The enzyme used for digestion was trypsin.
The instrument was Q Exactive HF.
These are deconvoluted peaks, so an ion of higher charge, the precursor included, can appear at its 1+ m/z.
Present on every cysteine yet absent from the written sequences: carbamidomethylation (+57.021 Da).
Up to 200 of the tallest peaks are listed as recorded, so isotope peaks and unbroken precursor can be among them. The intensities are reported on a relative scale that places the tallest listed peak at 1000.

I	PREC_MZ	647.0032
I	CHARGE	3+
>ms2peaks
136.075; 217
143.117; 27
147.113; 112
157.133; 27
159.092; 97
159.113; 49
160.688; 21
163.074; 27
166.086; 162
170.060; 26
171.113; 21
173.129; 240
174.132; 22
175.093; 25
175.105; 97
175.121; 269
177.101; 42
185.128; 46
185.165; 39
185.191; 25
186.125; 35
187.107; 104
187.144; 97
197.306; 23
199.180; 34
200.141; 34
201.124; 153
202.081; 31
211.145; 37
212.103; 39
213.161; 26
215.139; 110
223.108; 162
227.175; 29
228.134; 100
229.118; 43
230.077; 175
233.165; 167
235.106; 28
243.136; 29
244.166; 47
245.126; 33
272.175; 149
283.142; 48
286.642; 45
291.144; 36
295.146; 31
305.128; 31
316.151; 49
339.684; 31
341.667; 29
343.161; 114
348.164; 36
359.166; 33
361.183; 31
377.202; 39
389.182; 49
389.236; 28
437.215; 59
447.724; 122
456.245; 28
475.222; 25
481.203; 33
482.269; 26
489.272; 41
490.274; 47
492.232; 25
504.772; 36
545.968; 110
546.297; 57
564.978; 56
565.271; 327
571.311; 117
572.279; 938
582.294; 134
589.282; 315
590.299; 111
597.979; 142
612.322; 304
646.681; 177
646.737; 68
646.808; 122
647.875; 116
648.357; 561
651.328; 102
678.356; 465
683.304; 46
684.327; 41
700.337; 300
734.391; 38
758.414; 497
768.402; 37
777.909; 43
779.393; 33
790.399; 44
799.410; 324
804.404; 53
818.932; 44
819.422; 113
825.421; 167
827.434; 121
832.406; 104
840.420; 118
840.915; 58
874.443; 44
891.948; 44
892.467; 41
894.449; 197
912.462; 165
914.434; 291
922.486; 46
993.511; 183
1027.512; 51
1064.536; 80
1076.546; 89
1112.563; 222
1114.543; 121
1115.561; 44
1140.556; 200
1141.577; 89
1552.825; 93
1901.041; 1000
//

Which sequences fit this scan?
HEGLQIFSIDVQPNGER [strong, 90%]

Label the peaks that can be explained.
572.279 y5 | 678.356 b6 | 565.271 b5 | 799.410 y7 | 700.337 y6 | 914.434 y8 | 175.121 y1 | 1140.556 b10 | 894.449 b8-18 | 825.421 b7 | 912.462 b8 | 447.724 b8-18^2 | 1114.543 y10 | 343.161 int DVQ | 437.215 b4 | 1027.512 y9 | 316.151 int SID | 283.142 b5^2 | 683.304 y6-17 | 286.642 y5^2 | 892.467 y16-18^2 | 339.684 b6^2 | 361.183 y3 | 341.667 y6-18^2 | 456.245 int IDVQ | 475.222 y4

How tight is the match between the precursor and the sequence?
Calculated m/z: 646.9938; error: +14.5 ppm.